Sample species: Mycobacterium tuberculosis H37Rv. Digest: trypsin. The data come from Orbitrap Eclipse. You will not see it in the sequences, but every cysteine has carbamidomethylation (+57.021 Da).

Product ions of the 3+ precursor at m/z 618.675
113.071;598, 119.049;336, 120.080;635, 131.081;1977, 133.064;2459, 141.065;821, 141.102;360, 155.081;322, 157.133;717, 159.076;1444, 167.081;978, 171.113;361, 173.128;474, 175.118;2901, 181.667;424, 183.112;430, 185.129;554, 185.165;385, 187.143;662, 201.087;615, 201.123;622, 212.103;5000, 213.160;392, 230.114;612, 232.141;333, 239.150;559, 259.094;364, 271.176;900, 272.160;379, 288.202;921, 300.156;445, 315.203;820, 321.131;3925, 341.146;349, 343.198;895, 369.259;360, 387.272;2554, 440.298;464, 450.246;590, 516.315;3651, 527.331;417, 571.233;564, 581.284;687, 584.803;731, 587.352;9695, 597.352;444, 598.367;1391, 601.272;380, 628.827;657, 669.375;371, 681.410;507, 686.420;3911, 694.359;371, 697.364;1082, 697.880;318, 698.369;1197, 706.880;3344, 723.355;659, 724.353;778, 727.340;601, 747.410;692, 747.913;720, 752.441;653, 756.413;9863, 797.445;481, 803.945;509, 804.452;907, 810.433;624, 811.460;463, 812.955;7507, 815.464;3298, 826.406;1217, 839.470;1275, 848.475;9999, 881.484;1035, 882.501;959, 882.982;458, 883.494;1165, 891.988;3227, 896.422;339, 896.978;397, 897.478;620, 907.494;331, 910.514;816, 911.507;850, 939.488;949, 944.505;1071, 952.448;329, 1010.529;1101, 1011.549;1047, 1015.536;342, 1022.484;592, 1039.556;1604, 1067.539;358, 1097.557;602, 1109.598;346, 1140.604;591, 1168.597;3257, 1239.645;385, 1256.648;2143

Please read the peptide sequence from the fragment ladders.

Precursor m/z = 618.675, charge = 3+, neutral mass = 1853.003 Da.

y ions in order from the C-terminus, measured from water plus a proton (19.018):
y1 175.118: +156.100 = R
y2 288.202: +113.084 = L/I
y3 387.272: +99.070 = V
y4 516.315: +129.043 = E
y5 587.352: +71.037 = A
y6 686.420: +99.068 = V
y7 815.464: +129.044 = E
y8 944.505: +129.041 = E
y9 1015.536: +71.031 = A
y ion 1256.648: +241.112 = residues left unassigned
The gap from the last y ion to the whole peptide (MH+) is 597.36, which corresponds to residues left unassigned

b ladder, starting at 1.007 for a proton, read from the N-terminus:
b2 159.076: +158.069 = maybe A + S, or G + T; order not shown
b3 230.114: +71.038 = A
b4 343.198: +113.084 = L/I
b6 598.367: +255.169 = maybe R + V; order not shown
b8 752.441: +154.074 = maybe G + P; order not shown
b9 839.470: +87.029 = S
b10 910.514: +71.044 = A
b11 1039.556: +129.042 = E
b12 1168.597: +129.041 = E

Sequence with mass gaps: <158.069>AL<255.169><154.074>SAEEVAEVLR. I and L are not distinguished.

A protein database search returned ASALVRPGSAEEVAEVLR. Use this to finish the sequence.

Gap 158.069 -> AS (158.069)
Gap 255.169 -> VR (255.170)
Gap 154.074 -> PG (154.074)
Whole peptide: calculated 1853.001 Da, measured 1853.003.

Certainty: 99%
Peak annotations:
- 175.118: y1
- 288.202: y2
- 387.272: y3
- 516.315: y4
- 587.352: y5
- 686.420: y6
- 815.464: y7
- 944.505: y8
- 1015.536: y9
- 1256.648: y12
- 628.827: y12++
- 706.880: y13++
- 756.413: y14++
- 812.955: y15++
- 848.475: y16++
- 891.988: y17++
- 159.076: b2
- 230.114: b3
- 343.198: b4
- 598.367: b6
- 752.441: b8
- 839.470: b9
- 910.514: b10
- 1039.556: b11
- 1168.597: b12
- 584.803: b12++
- 271.176: y2-NH3
- 369.259: y3-H2O
- 797.445: y7-H2O
- 697.880: y13-H2O++
- 698.369: y13-NH3++
- 747.410: y14-H2O++
- 803.945: y15-H2O++
- 882.982: y17-H2O++
- 141.065: b2-H2O
- 212.103: b3-H2O
- 131.081: a2
- 315.203: a4
- 1140.604: a12
- 155.081: int PG
- 157.133: int AL-CO
- 171.113: int VA
- 185.129: int AL
- 185.165: int LV-CO
- 201.087: int AE
- 213.160: int LV
- 259.094: int EE
- 272.160: int SAL
- 300.156: int EVA
- 440.298: int ALVR
- 571.233: int PGSAEE
- 747.913: y14-H2O++ 13C
- 804.452: y15-H2O++ 13C